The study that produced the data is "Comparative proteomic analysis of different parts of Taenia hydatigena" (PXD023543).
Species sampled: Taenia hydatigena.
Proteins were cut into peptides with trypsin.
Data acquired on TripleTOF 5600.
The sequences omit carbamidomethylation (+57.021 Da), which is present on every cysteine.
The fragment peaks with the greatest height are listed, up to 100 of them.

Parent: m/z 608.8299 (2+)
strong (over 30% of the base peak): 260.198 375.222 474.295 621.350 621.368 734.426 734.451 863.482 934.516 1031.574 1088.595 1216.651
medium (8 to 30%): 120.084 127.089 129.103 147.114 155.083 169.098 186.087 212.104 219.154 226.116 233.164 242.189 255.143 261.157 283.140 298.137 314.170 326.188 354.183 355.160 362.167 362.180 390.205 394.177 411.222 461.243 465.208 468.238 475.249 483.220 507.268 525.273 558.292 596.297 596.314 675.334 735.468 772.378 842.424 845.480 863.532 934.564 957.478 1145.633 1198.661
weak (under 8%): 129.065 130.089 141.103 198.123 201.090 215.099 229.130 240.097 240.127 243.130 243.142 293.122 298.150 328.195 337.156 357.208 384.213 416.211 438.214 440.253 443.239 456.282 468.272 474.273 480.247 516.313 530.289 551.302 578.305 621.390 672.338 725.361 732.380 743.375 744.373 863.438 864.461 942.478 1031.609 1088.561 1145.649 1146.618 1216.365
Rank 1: AGGPAELFVDLK
Confidence in the match: 99%
Modified residues: none; Molecular formula: C56H89N13O17; Calculated monoisotopic mass: 1215.6499 Da; Backbone bonds with an ion: 11 of 11; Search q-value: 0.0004; Measured neutral mass: 1215.645 Da
Matched peaks: b2 at 129.065, y1-18 at 129.103, y1-17 at 130.089, int PA-28 at 141.103, y1 at 147.114, int GP at 155.083, int PA at 169.098, b3 at 186.087, int GGP at 212.104, y2-18 at 242.189, y2 at 260.198, b4 at 283.140, int AEL at 314.170, b5 at 354.183, int GPAE at 355.160, y3-18 at 357.208, y3 at 375.222, int ELF at 390.205, int PAEL at 411.222, y4-18 at 456.282, int AELF at 461.243, b6-18 at 465.208, y4 at 474.295, b6 at 483.220, int PAELF at 558.292, b7-18 at 578.305, b7 at 596.297, y5 at 621.368, b8-18 at 725.361, y6 at 734.451, b8 at 743.375, b9 at 842.424, y7-18 at 845.480, y7 at 863.482, y8 at 934.516, b10 at 957.478, y9 at 1031.574, y10 at 1088.595, y11 at 1145.633, precursor at 1216.651